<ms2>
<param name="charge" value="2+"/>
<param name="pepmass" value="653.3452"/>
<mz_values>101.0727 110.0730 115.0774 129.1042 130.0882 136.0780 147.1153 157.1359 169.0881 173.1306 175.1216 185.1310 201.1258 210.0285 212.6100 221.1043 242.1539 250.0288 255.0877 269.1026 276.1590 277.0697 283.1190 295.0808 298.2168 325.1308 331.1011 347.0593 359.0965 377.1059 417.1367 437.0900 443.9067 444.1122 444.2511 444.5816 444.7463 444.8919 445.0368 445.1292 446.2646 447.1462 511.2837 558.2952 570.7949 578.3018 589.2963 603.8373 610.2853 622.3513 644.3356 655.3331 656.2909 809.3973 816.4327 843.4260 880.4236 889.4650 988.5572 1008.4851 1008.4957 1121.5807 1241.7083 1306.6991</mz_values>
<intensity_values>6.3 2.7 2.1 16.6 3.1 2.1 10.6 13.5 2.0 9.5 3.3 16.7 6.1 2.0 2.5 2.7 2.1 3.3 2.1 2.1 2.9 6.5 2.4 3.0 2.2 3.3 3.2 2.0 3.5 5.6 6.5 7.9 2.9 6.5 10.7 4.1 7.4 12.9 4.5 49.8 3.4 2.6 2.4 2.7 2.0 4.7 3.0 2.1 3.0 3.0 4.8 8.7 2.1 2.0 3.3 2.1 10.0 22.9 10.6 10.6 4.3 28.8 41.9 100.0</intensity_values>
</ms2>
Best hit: AILQATM[Oxidation]REEK - 99%
Calculated mass: 1304.6758 Da; Mass error: +0.0 ppm; Matched intensity: 23%; Cleavages seen: 6 of 10; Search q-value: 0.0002; Protein match: Aminoacyl tRNA synthase complex-interacting multifunctional protein 1 (Aimp1, P31230); Residues: 36-46; Observed mass: 1304.676 Da; Stretches of unproven order: A1-I2, T6-E9
Peak labels: y9+ at 1121.5807, b2+ at 185.1310, y1-H2O+ at 129.1042, a2+ at 157.1359, y1+ at 147.1153, y8+ at 1008.4851, y7+ at 880.4236, imm Q at 101.0727, y7-CH4SO+ at 816.4327, y1-NH3+ at 130.0882, y2+ at 276.1590, b3+ at 298.2168, y6+ at 809.3973

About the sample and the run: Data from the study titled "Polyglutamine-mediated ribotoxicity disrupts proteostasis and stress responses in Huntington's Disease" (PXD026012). Organisms in this study: Homo sapiens and Mus musculus. Conditions of this sample: method: HCD, Orbitrap MS/MS peak list (MaxQuant). Digestion was done with trypsin. Where isotope peaks gave a fragment's charge, it was converted to its singly charged m/z.